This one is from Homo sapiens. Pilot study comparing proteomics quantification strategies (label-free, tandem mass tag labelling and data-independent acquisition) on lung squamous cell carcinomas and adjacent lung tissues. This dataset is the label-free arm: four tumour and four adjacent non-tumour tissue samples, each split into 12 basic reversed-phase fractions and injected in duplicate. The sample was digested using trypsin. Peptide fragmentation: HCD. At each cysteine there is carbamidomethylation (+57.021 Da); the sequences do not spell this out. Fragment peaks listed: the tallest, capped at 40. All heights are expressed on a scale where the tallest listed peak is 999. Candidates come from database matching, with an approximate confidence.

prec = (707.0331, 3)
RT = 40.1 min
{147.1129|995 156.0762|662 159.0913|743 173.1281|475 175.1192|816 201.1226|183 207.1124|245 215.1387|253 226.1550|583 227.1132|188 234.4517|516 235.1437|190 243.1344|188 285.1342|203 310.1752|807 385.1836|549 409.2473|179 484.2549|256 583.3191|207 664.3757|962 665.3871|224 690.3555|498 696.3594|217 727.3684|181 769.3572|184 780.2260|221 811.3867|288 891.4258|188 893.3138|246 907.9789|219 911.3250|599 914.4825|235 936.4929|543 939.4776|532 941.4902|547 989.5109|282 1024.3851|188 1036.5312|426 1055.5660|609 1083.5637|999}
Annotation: y1 147.1129 | y2 310.1752 | y3 409.2473 | y6 696.3594 | y7 811.3867 | y8 939.4776 | y9 1036.5312 | b7 936.4929 | b8 1083.5637 | a8 1055.5660
Best candidate: (carb)-VYTIRPYFPKDEASVYK
Confidence: secure, 99%
Mods: carbamylation on the N-terminus
Error: -0.5 ppm
Explained intensity: 34%
Protein match: Protein O-GlcNAcase (OGA, O60502)
Protein positions: 714-730
Organism: Homo sapiens
Measured neutral mass: 2118.077 Da
Order not fixed by the main ion series: V1-Y7, E12-S14